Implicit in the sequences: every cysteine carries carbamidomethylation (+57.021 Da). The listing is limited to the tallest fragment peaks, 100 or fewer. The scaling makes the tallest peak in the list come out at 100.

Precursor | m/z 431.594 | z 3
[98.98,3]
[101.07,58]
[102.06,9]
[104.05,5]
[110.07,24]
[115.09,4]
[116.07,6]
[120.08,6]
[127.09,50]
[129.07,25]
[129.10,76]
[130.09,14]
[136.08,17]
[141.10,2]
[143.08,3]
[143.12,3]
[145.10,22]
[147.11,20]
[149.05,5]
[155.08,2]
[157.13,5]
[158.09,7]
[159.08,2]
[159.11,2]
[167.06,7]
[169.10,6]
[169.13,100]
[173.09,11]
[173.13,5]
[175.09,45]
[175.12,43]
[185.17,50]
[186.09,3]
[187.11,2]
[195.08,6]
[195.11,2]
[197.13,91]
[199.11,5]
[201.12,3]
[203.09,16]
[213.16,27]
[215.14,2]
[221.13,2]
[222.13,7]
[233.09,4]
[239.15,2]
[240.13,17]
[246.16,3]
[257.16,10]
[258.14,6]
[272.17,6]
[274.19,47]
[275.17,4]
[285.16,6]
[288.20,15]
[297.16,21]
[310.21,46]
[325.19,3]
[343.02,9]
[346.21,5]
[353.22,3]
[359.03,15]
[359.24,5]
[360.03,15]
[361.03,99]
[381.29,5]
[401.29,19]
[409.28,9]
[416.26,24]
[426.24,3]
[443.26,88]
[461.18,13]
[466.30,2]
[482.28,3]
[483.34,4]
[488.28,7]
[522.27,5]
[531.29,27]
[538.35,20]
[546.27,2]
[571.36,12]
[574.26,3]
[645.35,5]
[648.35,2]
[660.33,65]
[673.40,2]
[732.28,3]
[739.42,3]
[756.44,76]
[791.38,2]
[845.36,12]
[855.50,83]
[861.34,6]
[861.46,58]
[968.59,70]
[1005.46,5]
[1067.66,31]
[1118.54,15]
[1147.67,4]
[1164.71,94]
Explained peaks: {"a2": 101.07, "b2": 129.07, "y1-H2O": 129.10, "y1-NH3": 130.09, "y1": 147.11, "y4++": 222.13, "y2-H2O": 257.16, "y2-NH3": 258.14, "int VGQ": 285.16, "int PAQ": 297.16, "int PVI": 310.21, "y3": 346.21, "int PVIV": 409.28, "y4-NH3": 426.24, "y4": 443.26, "int PVIVG": 466.30, "y5": 571.36, "y7-NH3": 739.42, "y7": 756.44, "y8": 855.50, "y9": 968.59, "y10": 1067.66, "y11": 1164.71}
Proposed sequence: GAPVIVGQKPAQK (99%)
Modified residues: none
Formula: C58H101N17O16
Share of listed intensity explained: 40%
Bonds covered: 9 of 12
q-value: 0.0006
Taxon: Sordaria macrospora
Neutral mass: 1291.760 Da

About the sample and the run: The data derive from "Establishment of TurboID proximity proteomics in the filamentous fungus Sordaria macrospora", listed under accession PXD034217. The sample was sourced from Sordaria macrospora. The sample: material: mycelium; medium: Sordaria Westergaard's medium with 50 nM biotin and 40 mg/L arginine; time: 4 days growth; treatment: biotin boost 10 µM, 30 min; extract: biotin affinity purification (Strep-Tactin). Enzymatic digestion was performed using trypsin. Instrument: Q Exactive HF. Peaks come from MaxQuant's processed lists, in which most multiply charged fragments are given as 1+.